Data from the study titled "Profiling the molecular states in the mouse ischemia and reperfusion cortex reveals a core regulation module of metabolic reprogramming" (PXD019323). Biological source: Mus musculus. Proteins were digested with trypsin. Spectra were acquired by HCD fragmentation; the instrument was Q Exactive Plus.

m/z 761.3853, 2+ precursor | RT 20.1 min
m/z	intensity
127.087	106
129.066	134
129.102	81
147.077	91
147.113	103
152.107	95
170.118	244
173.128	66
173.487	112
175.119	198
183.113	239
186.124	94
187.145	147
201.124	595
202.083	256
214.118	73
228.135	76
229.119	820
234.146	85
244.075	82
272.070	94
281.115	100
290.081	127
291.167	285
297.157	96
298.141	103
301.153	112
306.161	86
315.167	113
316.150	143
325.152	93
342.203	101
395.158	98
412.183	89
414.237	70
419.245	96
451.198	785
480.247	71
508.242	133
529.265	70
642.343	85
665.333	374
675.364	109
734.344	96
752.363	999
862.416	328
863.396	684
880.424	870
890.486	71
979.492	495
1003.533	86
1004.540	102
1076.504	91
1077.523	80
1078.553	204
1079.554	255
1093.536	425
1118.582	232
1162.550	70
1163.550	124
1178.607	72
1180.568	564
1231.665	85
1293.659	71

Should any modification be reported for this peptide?
Yes, it is modified: hydroxyisobutyrylation on K9 and carbamidomethylation on C10.

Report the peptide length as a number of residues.
Residues: 13.

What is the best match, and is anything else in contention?
LDLSNVQSK(hib)C(cam)GSK
How sure: 0.90
Could also be: none

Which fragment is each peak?
| m/z | ion |
|---|---|
| 129.102 | y1-H2O |
| 147.113 | y1 |
| 186.124 | int NV-CO |
| 201.124 | a2 |
| 202.083 | int SN |
| 214.118 | int NV |
| 228.135 | int VQ |
| 229.119 | b2 |
| 234.146 | y2 |
| 291.167 | y3 |
| 297.157 | int LSN-H2O |
| 298.141 | int DLS-H2O |
| 301.153 | int SNV |
| 315.167 | int LSN |
| 316.150 | int DLS |
| 342.203 | b3 |
| 414.237 | int LSNV |
| 451.198 | y4 |
| 642.343 | b6 |
| 665.333 | y5 |
| 752.363 | y6 |
| 862.416 | y7-H2O |
| 863.396 | y7-NH3 |
| 880.424 | y7 |
| 979.492 | y8 |
| 1076.504 | y9-NH3 |
| 1093.536 | y9 |
| 1162.550 | y10-H2O |
| 1163.550 | y10-NH3 |
| 1180.568 | y10 |
| 1293.659 | y11 |

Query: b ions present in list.
b2, b3 and b6.

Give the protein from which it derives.
Microtubule-associated protein tau (Mapt, P10637), residues 574 to 586; it is shared, with other genes numbering 1.

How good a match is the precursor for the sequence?
Calculated m/z 761.3825 implies an error of +3.7 ppm.

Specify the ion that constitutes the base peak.
The signal at m/z 752.363 corresponds to y6, namely the last 6 residues (SKCGSK), charge 1+.